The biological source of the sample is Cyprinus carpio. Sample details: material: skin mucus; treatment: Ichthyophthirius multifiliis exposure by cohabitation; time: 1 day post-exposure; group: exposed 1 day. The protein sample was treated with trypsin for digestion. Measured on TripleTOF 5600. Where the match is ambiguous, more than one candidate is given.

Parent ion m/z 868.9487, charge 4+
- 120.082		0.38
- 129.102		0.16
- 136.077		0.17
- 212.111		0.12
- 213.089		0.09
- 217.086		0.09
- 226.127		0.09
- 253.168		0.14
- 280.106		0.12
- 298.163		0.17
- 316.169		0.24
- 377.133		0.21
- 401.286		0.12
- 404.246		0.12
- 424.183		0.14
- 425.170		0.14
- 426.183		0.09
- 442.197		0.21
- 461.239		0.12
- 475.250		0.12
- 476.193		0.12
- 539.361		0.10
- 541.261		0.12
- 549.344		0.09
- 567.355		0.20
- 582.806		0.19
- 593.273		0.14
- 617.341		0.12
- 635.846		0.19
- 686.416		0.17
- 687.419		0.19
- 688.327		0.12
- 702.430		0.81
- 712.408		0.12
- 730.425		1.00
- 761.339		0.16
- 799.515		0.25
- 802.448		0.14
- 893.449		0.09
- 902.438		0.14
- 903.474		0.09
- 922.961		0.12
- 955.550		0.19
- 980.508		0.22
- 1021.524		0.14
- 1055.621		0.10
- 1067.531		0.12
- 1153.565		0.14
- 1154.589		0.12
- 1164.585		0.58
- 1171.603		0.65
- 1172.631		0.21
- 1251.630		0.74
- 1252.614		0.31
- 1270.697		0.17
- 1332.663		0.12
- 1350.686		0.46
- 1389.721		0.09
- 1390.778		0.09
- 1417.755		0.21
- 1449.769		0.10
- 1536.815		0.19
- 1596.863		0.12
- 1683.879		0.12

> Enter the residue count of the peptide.
30 residues.

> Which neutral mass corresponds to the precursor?
Evaluating 4 × (m/z − 1.00728) gives 3471.766 Da.

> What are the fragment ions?
ion	m/z
y3+ +KEK	404.246
y8+	980.508
y9+ +S	1067.531
y10+ +P	1164.585
y10++	582.806
y11+ +S	1251.630
y12+ +V	1350.686
y13+ +V	1449.769
y14+ +S	1536.815
y15+ +F	1683.879
b5+	567.355
b6+ +Y	730.425
b8+ +PQ	955.550
b10+ +TD	1171.603
b11+ +V	1270.697
b11++	635.846
b12+ +F	1417.755
y1-H2O+	129.102
y12-H2O+	1332.663
b2-NH3+	253.168
b5-H2O+	549.344
b6-H2O+	712.408
b10-NH3+	1154.589
a6+	702.430
int(PQTD)	442.197
int(PLSY)	461.239
int(PQTDV)	541.261
Imm-F	120.082
Imm-Y	136.077

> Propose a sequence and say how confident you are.
LRPLSYPQTDVFLVC[Carbamidomethyl]FSVVSPSSFENVKEK
Reliability: confident, 99%

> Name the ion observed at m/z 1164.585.
Peak m/z 1164.585 -> y10+: the last 10 residues (PSSFENVKEK), charge 1+.